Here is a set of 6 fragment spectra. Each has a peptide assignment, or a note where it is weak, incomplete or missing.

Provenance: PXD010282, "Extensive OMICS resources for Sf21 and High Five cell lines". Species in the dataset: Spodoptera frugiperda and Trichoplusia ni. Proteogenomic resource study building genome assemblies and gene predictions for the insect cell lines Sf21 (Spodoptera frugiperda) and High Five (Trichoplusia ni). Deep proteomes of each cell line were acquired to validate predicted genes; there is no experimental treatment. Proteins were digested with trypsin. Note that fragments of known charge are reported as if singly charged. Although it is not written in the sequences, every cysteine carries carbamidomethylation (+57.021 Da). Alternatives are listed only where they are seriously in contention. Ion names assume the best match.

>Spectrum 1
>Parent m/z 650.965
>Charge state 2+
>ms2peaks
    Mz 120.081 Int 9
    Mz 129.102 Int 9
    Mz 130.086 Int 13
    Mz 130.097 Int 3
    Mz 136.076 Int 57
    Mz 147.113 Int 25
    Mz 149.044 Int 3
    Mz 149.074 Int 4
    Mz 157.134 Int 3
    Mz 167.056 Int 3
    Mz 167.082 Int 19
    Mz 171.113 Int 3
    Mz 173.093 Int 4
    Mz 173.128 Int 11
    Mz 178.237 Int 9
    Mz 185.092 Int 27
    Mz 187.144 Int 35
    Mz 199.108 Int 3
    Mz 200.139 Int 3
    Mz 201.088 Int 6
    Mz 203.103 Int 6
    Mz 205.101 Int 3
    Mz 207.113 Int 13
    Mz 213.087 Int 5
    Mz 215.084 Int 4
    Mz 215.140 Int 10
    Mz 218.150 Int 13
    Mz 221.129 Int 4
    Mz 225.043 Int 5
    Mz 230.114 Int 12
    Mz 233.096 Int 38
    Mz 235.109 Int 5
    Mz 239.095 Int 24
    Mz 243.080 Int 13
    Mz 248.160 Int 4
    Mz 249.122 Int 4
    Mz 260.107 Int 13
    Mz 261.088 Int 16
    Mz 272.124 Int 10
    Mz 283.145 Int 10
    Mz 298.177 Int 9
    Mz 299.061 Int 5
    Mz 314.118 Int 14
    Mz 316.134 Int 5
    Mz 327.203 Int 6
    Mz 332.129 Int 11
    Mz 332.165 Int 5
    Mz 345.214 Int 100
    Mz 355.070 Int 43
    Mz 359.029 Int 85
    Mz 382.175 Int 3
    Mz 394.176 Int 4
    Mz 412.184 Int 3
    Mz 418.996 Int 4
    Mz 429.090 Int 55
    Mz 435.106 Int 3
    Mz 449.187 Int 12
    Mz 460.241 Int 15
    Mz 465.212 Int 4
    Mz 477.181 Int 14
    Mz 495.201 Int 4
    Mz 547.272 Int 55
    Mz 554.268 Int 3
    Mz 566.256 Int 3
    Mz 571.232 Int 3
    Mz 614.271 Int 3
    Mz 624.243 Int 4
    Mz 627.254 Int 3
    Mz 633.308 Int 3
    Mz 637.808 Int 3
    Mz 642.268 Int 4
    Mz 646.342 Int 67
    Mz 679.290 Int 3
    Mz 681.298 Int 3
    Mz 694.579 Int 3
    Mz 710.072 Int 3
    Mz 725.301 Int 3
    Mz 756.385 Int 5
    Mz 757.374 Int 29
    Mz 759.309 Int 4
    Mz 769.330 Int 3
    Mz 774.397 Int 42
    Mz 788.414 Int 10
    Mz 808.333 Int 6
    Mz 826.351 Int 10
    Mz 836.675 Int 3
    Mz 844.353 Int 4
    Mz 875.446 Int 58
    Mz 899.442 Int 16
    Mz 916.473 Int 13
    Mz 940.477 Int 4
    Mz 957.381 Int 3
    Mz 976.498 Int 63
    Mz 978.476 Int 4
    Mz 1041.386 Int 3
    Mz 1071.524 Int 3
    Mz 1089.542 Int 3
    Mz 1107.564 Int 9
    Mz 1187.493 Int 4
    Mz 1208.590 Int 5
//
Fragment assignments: none
Peptide candidates: no peptide assigned

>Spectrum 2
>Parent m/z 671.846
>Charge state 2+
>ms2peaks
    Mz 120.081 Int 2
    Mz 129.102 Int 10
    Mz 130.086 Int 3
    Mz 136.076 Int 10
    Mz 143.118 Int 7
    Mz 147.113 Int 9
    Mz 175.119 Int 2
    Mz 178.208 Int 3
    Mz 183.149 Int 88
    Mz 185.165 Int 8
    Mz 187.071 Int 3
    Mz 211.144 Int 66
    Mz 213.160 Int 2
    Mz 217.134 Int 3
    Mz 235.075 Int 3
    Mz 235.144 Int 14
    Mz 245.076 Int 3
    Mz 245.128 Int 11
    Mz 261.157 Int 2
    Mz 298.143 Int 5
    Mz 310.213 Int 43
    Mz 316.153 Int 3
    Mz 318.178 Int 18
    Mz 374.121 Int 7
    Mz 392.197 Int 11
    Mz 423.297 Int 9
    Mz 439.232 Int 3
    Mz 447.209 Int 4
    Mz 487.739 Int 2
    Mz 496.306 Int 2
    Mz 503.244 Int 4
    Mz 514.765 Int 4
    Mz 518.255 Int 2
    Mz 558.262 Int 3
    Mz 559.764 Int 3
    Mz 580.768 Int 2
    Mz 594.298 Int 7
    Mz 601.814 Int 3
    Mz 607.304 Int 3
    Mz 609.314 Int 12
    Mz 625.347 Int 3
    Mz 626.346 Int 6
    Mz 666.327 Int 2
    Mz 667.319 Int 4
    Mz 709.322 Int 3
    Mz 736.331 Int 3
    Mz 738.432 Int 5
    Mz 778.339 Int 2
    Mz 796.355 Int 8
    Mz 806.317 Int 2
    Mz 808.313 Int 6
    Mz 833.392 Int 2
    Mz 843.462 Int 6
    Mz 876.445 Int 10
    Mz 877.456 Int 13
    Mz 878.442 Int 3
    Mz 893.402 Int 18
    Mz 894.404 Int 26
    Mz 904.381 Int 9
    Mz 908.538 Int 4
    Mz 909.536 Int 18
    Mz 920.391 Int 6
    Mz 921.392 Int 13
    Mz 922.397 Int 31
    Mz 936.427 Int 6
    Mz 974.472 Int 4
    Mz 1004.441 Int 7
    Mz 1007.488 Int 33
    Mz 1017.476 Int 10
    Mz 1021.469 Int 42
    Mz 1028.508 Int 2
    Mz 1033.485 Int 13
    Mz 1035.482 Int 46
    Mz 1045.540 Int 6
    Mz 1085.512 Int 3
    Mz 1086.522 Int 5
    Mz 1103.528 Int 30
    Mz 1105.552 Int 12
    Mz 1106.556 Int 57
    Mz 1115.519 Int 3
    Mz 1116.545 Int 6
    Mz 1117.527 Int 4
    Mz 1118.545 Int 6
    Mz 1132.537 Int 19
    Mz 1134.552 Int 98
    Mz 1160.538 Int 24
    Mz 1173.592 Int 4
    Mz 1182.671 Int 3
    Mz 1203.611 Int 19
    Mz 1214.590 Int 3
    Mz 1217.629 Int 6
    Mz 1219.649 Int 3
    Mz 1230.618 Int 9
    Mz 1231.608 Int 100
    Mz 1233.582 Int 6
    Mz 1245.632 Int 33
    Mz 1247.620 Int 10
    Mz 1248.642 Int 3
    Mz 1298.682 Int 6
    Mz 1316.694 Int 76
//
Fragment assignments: none
Peptide candidates: unidentified

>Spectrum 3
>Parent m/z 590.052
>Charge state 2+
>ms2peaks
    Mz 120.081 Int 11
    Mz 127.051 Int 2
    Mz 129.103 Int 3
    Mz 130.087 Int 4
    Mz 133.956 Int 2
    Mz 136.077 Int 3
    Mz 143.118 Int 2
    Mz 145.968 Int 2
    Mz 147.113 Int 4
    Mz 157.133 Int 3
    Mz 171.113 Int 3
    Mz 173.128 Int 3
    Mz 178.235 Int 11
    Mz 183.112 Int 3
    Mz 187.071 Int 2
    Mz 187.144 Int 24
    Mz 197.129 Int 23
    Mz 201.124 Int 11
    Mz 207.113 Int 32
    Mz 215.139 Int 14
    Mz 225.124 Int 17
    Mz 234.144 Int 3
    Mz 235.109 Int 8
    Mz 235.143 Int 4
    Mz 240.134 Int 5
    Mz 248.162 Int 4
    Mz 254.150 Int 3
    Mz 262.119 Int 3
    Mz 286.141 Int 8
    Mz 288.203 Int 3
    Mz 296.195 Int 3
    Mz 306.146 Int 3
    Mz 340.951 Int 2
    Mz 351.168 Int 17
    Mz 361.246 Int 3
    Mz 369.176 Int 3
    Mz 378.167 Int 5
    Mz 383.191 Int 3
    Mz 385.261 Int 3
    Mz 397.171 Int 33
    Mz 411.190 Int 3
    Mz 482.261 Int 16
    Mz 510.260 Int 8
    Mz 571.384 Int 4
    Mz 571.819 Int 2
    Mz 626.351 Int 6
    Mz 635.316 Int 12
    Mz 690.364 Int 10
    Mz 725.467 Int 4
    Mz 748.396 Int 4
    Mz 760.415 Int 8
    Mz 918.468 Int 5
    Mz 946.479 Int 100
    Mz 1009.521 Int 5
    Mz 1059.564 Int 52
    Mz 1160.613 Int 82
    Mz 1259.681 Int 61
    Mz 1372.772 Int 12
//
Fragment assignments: none
Peptide candidates: no peptide assigned

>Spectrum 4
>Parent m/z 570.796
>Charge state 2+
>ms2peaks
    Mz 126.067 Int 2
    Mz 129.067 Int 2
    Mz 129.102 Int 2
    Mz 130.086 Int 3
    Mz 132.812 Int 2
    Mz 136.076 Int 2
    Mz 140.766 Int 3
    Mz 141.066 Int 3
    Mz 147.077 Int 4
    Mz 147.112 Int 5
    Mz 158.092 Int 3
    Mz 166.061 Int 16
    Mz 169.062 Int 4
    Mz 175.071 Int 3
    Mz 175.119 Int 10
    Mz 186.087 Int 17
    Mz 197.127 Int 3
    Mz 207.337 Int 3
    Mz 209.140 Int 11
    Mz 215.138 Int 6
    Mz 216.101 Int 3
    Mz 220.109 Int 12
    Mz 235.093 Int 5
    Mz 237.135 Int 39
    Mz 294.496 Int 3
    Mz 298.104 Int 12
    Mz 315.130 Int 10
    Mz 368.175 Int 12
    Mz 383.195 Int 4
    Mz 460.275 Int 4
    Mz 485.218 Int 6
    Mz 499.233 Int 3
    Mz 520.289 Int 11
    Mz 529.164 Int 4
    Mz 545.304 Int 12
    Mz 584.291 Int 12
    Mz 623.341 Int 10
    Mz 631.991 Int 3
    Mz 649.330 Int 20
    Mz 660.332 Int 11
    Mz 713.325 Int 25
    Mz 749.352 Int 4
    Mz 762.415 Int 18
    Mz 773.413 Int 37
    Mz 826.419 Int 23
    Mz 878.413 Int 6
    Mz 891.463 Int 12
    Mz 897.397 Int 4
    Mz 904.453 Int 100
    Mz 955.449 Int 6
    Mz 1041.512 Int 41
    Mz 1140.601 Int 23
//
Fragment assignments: y1 +R at 175.119, y4 +EQI at 545.304, y5 +D at 660.332, y6 +L at 773.413, y7 +M at 904.453, y8 +H at 1041.512, b2 +VH at 237.135, b3 +M at 368.175, y1-NH3 at 158.092, a2 at 209.140
Peptide candidates:
1. VHMLDEQIR 0.98
Molecular formula: C48H81N15O15S
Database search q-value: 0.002

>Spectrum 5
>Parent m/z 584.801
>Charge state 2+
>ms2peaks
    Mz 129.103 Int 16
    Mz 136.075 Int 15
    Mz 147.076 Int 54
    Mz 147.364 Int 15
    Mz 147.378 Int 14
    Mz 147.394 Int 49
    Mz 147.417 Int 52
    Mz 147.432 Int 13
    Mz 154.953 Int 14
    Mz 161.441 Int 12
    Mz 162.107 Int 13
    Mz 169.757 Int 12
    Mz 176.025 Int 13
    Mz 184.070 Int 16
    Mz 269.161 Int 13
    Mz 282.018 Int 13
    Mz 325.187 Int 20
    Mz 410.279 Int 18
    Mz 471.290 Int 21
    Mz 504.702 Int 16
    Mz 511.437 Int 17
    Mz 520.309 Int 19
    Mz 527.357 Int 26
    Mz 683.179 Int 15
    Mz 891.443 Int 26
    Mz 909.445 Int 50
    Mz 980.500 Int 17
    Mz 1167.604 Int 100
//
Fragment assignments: y1 +Q at 147.076, b9 at 909.445, b9-H2O at 891.443
Peptide candidates:
1. HPVSSTVSNIQ 0.60

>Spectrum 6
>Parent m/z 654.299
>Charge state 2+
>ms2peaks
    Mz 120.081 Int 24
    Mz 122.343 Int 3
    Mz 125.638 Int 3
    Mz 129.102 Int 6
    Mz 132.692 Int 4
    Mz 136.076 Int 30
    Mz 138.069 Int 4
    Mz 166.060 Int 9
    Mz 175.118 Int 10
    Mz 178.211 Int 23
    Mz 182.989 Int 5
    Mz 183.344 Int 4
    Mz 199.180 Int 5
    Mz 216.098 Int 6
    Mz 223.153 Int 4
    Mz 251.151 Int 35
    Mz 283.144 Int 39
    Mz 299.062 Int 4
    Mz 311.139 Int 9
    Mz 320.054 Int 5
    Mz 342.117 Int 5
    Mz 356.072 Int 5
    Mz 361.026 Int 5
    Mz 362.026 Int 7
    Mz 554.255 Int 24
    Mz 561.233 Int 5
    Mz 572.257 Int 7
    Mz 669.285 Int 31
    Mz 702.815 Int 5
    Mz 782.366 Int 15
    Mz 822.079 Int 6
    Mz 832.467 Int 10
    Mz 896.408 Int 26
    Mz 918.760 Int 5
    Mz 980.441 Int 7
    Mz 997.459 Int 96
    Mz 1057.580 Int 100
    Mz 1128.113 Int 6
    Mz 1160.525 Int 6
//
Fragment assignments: none
Peptide candidates: no confident match